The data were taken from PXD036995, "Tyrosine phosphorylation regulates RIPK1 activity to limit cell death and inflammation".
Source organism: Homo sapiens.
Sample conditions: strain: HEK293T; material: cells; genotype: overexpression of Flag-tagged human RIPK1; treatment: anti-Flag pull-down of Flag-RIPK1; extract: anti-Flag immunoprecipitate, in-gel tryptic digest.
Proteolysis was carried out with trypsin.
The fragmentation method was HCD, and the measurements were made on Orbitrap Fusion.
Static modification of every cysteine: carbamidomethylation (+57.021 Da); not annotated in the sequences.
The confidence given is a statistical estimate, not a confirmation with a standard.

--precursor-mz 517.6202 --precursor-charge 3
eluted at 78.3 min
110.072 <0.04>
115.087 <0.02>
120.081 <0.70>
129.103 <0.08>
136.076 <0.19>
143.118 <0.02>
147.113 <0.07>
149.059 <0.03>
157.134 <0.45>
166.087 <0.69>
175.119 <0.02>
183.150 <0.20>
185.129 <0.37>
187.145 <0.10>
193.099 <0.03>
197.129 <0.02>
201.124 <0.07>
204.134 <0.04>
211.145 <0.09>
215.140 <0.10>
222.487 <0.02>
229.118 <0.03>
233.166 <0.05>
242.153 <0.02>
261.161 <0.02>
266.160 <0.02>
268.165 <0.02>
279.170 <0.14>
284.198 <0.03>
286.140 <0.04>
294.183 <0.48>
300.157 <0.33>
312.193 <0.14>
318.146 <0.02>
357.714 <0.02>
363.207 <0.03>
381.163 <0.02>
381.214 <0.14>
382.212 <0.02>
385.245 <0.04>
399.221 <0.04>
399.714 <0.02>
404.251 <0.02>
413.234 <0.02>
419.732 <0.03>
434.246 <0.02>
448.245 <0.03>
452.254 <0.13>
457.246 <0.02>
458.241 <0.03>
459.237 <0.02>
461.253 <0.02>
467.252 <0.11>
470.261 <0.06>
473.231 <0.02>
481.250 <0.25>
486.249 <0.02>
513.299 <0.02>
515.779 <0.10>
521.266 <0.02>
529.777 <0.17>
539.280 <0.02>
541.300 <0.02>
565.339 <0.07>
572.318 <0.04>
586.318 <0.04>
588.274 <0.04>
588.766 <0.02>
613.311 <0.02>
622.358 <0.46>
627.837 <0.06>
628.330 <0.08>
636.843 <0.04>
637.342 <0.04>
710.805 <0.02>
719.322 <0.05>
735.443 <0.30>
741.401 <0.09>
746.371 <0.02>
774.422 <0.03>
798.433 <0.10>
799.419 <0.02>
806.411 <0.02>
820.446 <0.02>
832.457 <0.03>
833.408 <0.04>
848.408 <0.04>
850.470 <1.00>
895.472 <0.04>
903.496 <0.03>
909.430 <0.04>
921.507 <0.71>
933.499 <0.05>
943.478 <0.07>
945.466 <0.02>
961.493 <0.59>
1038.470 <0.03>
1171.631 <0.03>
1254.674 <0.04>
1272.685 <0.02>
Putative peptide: KHSQFIGYPITLF (99%)
Error: +6.1 ppm
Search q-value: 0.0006
Precursor neutral mass: 1549.839 Da
Cleavage: one end was not made by the enzyme
Order not fixed by the main ion series: K1-H2, S3-Q4
Peaks accounted for:
166.087 → y1 +F
279.170 → y2 +L
266.160 → b2 +KH
481.250 → b4 +SQ
628.330 → b5 +F
741.401 → b6 +I
798.433 → b7 +G
399.714 → b7^2
961.493 → b8 +Y
529.777 → b9^2 +P
1171.631 → b10 +I
586.318 → b10^2
1272.685 → b11 +T
636.843 → b11^2
261.161 → y2-H2O
943.478 → b8-H2O
521.266 → b9-NH3^2
1254.674 → b11-H2O
627.837 → b11-H2O^2
933.499 → a8
294.183 → internal PIT-H2O
312.193 → internal PIT
318.146 → internal GYP
110.072 → imm H
120.081 → imm F
136.076 → imm Y
637.342 → b11^2 M+1